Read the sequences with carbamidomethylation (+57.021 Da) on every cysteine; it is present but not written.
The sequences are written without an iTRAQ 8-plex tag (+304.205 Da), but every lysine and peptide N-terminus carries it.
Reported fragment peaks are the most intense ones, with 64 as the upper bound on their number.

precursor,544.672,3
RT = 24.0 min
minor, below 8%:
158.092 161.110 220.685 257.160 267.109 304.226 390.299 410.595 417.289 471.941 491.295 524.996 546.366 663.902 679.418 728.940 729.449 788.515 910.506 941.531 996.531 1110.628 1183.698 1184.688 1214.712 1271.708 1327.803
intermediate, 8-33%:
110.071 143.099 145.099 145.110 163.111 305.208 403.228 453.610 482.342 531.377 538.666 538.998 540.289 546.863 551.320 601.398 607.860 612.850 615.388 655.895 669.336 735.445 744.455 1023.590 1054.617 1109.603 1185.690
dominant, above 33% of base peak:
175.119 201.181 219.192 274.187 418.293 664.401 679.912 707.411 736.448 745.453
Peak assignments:
* 274.19 = y2+
* 175.12 = y1+
* 418.29 = b1+
* 679.91 = b6++
* 607.86 = y7++
* 540.29 = y4+
* 546.86 = b4++
* 551.32 = y6++
* 531.38 = b2+
* 615.39 = b5++
* 110.07 = Imm-H
* 669.34 = y5+
* 482.34 = b3++
* 539.00 = parent-NH3+++
* 538.67 = parent-H2O+++
* 403.23 = y3+
* 390.30 = a1+
* 158.09 = y1-NH3+
* 267.11 = int. EH
* 729.45 = b7++
* 257.16 = y2-NH3+
* 1214.71 = y7+
Rank 1: LIKEHEVR (prob. 0.99)
Molecular formula: C59[13C]14H126N20[15N]2O19
Order not shown by the fragments: none

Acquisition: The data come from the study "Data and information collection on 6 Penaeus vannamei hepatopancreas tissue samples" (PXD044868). The sample was sourced from Penaeus vannamei. Protein digestion was performed with trypsin. Mass spectrometer: Q Exactive HF.